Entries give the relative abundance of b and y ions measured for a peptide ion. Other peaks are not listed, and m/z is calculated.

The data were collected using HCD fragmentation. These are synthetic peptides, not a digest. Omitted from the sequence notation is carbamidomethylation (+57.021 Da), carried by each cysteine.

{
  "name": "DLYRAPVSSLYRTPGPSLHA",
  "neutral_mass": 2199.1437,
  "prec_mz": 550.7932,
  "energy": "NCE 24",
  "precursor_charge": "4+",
  "mass_to_charge": [227.114, 229.118, 262.645, 274.645, 310.164, 358.690, 390.206, 404.556, 408.224, 433.567, 451.740, 462.577, 468.257, 495.256, 524.283, 527.951, 548.283, 549.788, 551.630, 581.304, 603.664, 606.330, 619.320, 649.846, 658.018, 658.686, 678.357, 693.362, 695.713, 704.373, 711.380, 742.896, 791.423, 815.441, 838.941, 902.473, 989.505],
  "abundance": [7, 25, 2, 2, 12, 38, 3, 6, 12, 4, 7, 9, 7, 3, 6, 5, 3, 64, 2, 2, 5, 30, 25, 40, 100, 52, 4, 93, 2, 3, 8, 6, 2, 17, 2, 5, 5],
  "annotation": ["y2", "b2", "y5++", "b4++", "b5++", "b6++", "y8++", "y11+++", "b7++", "y12+++", "b8++", "y13+++", "y9++", "b9++", "y5", "y15+++", "b4", "y10++", "y16+++", "y6", "y17+++", "y11++", "b5", "y12++", "y18+++", "b18+++", "y7", "y13++", "y19+++", "b19+++", "b12++", "y14++", "y15++", "b7", "b15++", "b8", "b9"]
}

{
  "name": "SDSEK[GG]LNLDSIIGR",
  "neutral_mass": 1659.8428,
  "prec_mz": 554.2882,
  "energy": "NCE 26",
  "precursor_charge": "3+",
  "mass_to_charge": [175.119, 203.066, 229.658, 232.140, 273.174, 290.098, 330.687, 345.224, 387.229, 387.685, 419.141, 444.251, 444.707, 458.309, 500.793, 501.249, 545.341, 558.762, 602.278, 621.862, 660.367, 661.279, 729.899, 773.452, 787.413, 887.495, 888.406, 1000.579, 1001.490, 1116.517, 1203.549, 1316.633],
  "abundance": [4, 41, 3, 23, 3, 7, 1, 67, 4, 2, 4, 3, 9, 28, 2, 10, 82, 7, 6, 19, 100, 8, 40, 24, 4, 14, 24, 5, 4, 2, 4, 1],
  "annotation": ["y1", "b2", "y4++", "y2", "y5++", "b3", "y6++", "y3", "y7++", "b6++", "b4", "y8++", "b7++", "y4", "y9++", "b8++", "y5", "b9++", "b10++", "y10++", "y6", "b5", "y12++", "y7", "y13++", "y8", "b7", "y9", "b8", "b9", "b10", "b11"]
}

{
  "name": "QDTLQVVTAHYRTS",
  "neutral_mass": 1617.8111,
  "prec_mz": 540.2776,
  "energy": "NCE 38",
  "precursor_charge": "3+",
  "mass_to_charge": [244.093, 332.164, 345.140, 363.199, 367.683, 418.206, 458.225, 467.741, 517.275, 526.262, 581.304, 586.283, 637.846, 663.321, 685.352, 734.358, 835.406, 934.474, 1033.542, 1161.601],
  "abundance": [10, 43, 5, 11, 16, 33, 7, 21, 14, 50, 6, 3, 2, 53, 2, 46, 100, 54, 18, 6],
  "annotation": ["b2", "y5++", "b3", "y3", "y6++", "y7++", "b4", "y8++", "y9++", "y4", "y10++", "b5", "y11++", "y5", "b6", "y6", "y7", "y8", "y9", "y10"]
}

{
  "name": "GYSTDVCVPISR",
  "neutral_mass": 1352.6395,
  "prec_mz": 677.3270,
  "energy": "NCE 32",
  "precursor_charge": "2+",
  "mass_to_charge": [175.119, 221.092, 262.151, 308.124, 375.235, 415.731, 472.288, 524.199, 571.356, 623.267, 731.387, 830.455, 945.482, 1046.530, 1133.562],
  "abundance": [9, 25, 8, 12, 2, 1, 100, 4, 29, 3, 90, 45, 39, 21, 26],
  "annotation": ["y1", "b2", "y2", "b3", "y3", "y7++", "y4", "b5", "y5", "b6", "y6", "y7", "y8", "y9", "y10"]
}

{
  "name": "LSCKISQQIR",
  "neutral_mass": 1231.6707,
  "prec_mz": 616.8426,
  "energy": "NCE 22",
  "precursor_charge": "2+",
  "mass_to_charge": [175.119, 201.123, 361.154, 416.262, 489.249, 516.785, 544.320, 560.301, 602.333, 631.352, 689.365, 744.436, 817.424, 872.531, 945.482, 1032.562, 1058.566],
  "abundance": [25, 6, 16, 8, 20, 81, 13, 57, 60, 100, 8, 75, 8, 19, 5, 5, 15],
  "annotation": ["y1", "b2", "b3", "y3", "b4", "y8++", "y4", "y9++", "b5", "y5", "b6", "y6", "b7", "y7", "b8", "y8", "b9"]
}

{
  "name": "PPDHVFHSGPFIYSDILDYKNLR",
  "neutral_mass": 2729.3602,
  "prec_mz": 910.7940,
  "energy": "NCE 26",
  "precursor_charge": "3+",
  "mass_to_charge": [175.119, 310.140, 517.803, 530.341, 609.788, 666.330, 693.404, 747.862, 791.378, 808.431, 830.394, 848.891, 878.967, 905.433, 907.478, 917.426, 921.515, 950.994, 961.975, 974.448, 1019.489, 1034.599, 1093.057, 1149.626, 1211.121, 1218.569, 1236.658, 1399.722],
  "abundance": [12, 13, 16, 14, 54, 71, 28, 37, 18, 52, 10, 69, 25, 100, 11, 11, 62, 10, 29, 16, 37, 15, 16, 26, 9, 11, 74, 46],
  "annotation": ["y1", "b3", "y8++", "y4", "b11++", "b12++", "y5", "b13++", "b14++", "y6", "b7", "b15++", "y14++", "b16++", "y15++", "b8", "y7", "y16++", "b17++", "b9", "b18++", "y8", "y18++", "y9", "y20++", "b11", "y10", "y11"]
}

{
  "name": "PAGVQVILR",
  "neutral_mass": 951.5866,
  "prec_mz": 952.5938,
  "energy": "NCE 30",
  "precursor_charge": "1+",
  "mass_to_charge": [175.119, 226.119, 288.203, 325.187, 453.246, 500.355, 552.314, 665.398, 778.482],
  "abundance": [65, 13, 13, 26, 67, 10, 100, 75, 39],
  "annotation": ["y1", "b3", "y2", "b4", "b5", "y4", "b6", "b7", "b8"]
}

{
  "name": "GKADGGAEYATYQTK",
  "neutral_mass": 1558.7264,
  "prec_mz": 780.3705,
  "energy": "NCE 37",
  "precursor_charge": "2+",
  "mass_to_charge": [147.113, 186.124, 248.160, 257.161, 372.188, 376.219, 425.190, 429.209, 486.231, 539.282, 557.268, 640.330, 686.310, 711.367, 751.860, 849.374, 874.430, 920.411, 1003.473, 1021.458, 1074.510, 1131.532, 1184.522, 1188.553, 1303.580, 1374.617],
  "abundance": [24, 100, 63, 38, 34, 30, 3, 4, 9, 52, 11, 48, 15, 42, 3, 12, 29, 12, 28, 14, 6, 10, 4, 22, 16, 16],
  "annotation": ["y1", "b2", "y2", "b3", "b4", "y3", "b9++", "b5", "b6", "y4", "b7", "y5", "b8", "y6", "y14++", "b9", "y7", "b10", "y8", "b11", "y9", "y10", "b12", "y11", "y12", "y13"]
}

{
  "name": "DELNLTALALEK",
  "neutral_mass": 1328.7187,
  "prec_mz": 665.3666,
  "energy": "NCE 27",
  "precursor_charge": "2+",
  "mass_to_charge": [147.113, 245.077, 276.155, 358.161, 429.768, 486.790, 543.332, 941.494, 972.572, 1054.578, 1085.656, 1183.620],
  "abundance": [48, 51, 97, 20, 1, 19, 100, 2, 63, 21, 23, 10],
  "annotation": ["y1", "b2", "y2", "b3", "y8++", "y9++", "y10++", "b9", "y9", "b10", "y10", "b11"]
}

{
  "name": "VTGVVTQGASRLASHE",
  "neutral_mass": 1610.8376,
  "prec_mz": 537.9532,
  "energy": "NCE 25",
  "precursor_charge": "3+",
  "mass_to_charge": [148.060, 201.123, 258.145, 285.119, 357.213, 372.151, 443.188, 456.282, 464.236, 528.265, 578.789, 628.323, 677.857, 706.368, 756.892, 927.464],
  "abundance": [2, 37, 8, 3, 12, 4, 1, 2, 4, 7, 31, 62, 8, 100, 32, 2],
  "annotation": ["y1", "b2", "b3", "y2", "b4", "y3", "y4", "b5", "y9++", "y10++", "y11++", "y12++", "y13++", "y14++", "y15++", "y9"]
}

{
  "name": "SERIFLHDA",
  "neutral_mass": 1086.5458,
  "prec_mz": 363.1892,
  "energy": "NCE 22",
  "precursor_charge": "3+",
  "mass_to_charge": [187.095, 205.082, 217.082, 243.637, 301.650, 317.171, 342.141, 373.183, 436.243, 442.243, 455.225, 486.267, 499.756, 500.764, 602.293, 633.336, 746.420],
  "abundance": [7, 11, 8, 3, 8, 3, 24, 22, 73, 5, 42, 26, 9, 100, 33, 4, 8],
  "annotation": ["b3++", "y2", "b2", "b4++", "y5++", "b5++", "y3", "b3", "y7++", "b7++", "y4", "b4", "b8++", "y8++", "y5", "b5", "b6"]
}

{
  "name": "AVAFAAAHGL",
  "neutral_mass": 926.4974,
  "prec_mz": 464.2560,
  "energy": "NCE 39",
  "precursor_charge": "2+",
  "mass_to_charge": [171.113, 189.123, 242.150, 326.182, 397.219, 468.257, 539.294, 686.362, 739.389, 757.399],
  "abundance": [96, 2, 21, 100, 17, 15, 23, 7, 2, 8],
  "annotation": ["b2", "y2", "b3", "y3", "y4", "y5", "y6", "y7", "b8", "y8"]
}